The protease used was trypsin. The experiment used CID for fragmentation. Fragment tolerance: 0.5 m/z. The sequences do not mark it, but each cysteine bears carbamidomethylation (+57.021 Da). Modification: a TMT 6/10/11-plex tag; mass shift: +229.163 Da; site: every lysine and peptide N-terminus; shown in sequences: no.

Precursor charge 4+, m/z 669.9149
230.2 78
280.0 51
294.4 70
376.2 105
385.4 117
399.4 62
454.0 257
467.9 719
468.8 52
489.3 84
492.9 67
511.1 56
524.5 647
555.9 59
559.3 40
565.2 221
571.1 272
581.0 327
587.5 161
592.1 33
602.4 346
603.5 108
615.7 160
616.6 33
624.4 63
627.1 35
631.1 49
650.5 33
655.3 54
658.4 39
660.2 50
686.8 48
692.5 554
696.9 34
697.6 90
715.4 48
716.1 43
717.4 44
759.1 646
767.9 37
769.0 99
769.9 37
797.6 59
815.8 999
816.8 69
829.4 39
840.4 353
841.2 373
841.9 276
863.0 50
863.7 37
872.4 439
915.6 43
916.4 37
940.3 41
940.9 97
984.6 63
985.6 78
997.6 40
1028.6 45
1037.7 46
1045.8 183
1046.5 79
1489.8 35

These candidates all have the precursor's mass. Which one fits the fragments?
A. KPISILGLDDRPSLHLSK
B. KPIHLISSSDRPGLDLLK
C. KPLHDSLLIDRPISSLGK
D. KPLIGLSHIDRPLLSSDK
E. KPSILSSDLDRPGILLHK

Choose B, KPIHLISSSDRPGLDLLK.

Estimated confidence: confident, 99%
Marked peaks:
m/z 376.2: y1 +K
m/z 489.3: y2 +L
m/z 602.4: y3 +L
m/z 717.4: y4 +D
m/z 984.6: y7 +PGL
m/z 492.9: y7++
m/z 571.1: y8++ +R
m/z 715.4: y11++ +SSD
m/z 759.1: y12++ +S
m/z 815.8: y13++ +I
m/z 872.4: y14++ +L
m/z 940.9: y15++ +H
m/z 1045.8: y17++ +PI
m/z 697.6: y17+++
m/z 587.5: b1 +K
m/z 294.4: b1++
m/z 797.6: b3 +PI
m/z 399.4: b3++
m/z 467.9: b4++ +H
m/z 524.5: b5++ +L
m/z 581.0: b6++ +I
m/z 624.4: b7++ +S
m/z 769.0: b10++ +SSD
m/z 565.2: b11+++ +R
m/z 692.5: b15+++
m/z 863.0: y14-H2O++
m/z 603.5: y3 iso1